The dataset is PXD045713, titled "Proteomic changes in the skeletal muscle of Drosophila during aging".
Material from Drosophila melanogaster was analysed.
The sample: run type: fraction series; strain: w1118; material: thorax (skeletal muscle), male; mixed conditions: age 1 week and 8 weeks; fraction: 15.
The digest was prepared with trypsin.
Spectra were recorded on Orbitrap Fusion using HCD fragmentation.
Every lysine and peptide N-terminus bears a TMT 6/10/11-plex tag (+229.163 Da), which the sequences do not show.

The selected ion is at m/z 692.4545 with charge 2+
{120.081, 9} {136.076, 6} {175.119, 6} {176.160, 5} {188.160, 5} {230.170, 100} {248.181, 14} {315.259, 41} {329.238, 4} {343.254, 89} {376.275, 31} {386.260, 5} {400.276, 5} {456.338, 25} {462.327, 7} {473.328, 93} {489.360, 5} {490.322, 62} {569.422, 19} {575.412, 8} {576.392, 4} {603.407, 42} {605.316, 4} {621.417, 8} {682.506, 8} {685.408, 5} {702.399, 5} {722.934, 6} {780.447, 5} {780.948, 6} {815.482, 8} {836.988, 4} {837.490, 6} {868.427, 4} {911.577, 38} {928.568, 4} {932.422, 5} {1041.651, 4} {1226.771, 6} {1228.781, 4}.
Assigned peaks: tag ion 230.170, a_1 315.259, b_1 343.254, y_1 376.275, b_2 456.338, y_2 473.328, b_3 569.422, b_4 682.506, y_4 702.399, y_5 815.482, b_6 911.577, y_6 928.568, y_7 1041.651
ID: LLILNDPK
Posterior probability: 99%
Not ruled out: none
Explained intensity: 65% | Taxon: Drosophila melanogaster | Measured neutral mass: 1382.894 Da